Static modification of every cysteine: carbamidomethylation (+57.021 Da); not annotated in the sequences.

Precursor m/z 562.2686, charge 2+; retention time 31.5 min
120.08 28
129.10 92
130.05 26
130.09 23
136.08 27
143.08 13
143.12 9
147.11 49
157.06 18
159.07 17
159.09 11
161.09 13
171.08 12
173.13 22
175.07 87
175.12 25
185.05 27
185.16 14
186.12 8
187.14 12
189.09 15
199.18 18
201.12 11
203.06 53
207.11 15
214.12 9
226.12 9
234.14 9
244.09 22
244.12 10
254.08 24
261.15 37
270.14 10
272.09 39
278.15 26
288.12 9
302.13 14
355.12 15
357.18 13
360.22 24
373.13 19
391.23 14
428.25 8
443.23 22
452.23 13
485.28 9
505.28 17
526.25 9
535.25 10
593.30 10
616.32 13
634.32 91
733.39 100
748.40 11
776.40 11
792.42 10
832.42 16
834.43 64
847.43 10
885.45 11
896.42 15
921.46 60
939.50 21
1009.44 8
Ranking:
1) DSSTVENLMK (confidence 0.99)
Modifications: none | Theoretical neutral mass: 1122.5227 Da | Explained intensity: 58% | Backbone bonds with an ion: 8 of 9 | Protein match: Condensin complex subunit 1 (dpy-28, Q9U2M1) | Measured neutral mass: 1122.523 Da | Residues the ladder does not order: D1-S2
Matched peaks: 129.10: y1-H2O, 130.09: y1-NH3, 147.11: y1, 161.09: internal ST-CO, 171.08: internal ST-H2O, 173.13: internal TV-CO, 175.07: a2, 185.05: b2-H2O, 189.09: internal ST, 201.12: internal TV, 203.06: b2, 244.09: internal EN, 272.09: b3-H2O, 278.15: y2, 373.13: b4-H2O, 391.23: y3, 452.23: y8-H2O++, 505.28: y4, 634.32: y5, 733.39: y6, 834.43: y7, 921.46: y8

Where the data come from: The sample under study is from Caenorhabditis elegans. Sample details: material: embryos; treatment: heat stress (26 °C); extract: GFP-Trap immunoprecipitation. Enzymatic digestion was performed using trypsin. Fragment spectra were generated by HCD and measured on Orbitrap Exploris 480.